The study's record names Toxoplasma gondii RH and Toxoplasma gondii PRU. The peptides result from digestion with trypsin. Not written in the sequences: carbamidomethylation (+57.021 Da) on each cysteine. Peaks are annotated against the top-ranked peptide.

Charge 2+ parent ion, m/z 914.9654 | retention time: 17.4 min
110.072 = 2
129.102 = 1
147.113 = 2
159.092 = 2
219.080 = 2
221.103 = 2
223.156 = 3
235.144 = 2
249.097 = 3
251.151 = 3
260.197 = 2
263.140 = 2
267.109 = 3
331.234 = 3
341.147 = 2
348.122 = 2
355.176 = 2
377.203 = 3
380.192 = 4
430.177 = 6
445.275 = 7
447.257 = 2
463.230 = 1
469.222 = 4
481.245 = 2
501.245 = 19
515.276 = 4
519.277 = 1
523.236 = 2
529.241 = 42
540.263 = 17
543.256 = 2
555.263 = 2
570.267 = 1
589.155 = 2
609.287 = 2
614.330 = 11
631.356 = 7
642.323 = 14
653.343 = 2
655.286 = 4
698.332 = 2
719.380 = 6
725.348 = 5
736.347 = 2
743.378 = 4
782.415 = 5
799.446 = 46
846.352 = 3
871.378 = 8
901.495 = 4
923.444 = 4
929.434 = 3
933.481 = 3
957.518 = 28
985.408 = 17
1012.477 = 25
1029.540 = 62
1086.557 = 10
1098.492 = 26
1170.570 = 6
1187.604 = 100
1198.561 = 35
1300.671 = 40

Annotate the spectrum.
147.113 y1 +K; 260.197 y2 +L; 331.234 y3 +A; 445.275 y4 +N; 631.356 y5 +W; 799.446 y7 +PA; 957.518 y9 +GT; 1086.557 y10 +E; 1187.604 y11 +T; 719.380 y13++ +HI; 263.140 b2 +VY; 529.241 b4 +EH; 642.323 b5 +I; 743.378 b6 +T; 929.434 b8 +EG; 1198.561 b11 +TPA; 129.102 y1-H2O; 614.330 y5-NH3; 782.415 y7-NH3; 1170.570 y11-NH3; 1012.477 b9-H2O; 555.263 b10-H2O++; 235.144 a2; 501.245 a4; 223.156 internal HI-CO; 249.097 internal EH-H2O; 251.151 internal HI; 267.109 internal EH; 355.176 internal PAW; 380.192 internal EHI; 469.222 internal PAWN; 543.256 internal YEHI; 653.343 internal PAWNAL; 110.072 immonium H; 159.092 immonium W

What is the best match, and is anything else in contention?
{"VYEHITEGTPAWNALK": "confident"}

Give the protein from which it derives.
aconitate hydratase (BN1205_067770, B9Q836, Toxoplasma gondii), residues 770 to 785.

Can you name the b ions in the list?
b2, b4, b5, b6, b8 and b11.

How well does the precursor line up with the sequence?
The m/z should be 914.9651 in theory, so the error is +0.4 ppm.

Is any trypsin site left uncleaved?
No site was missed.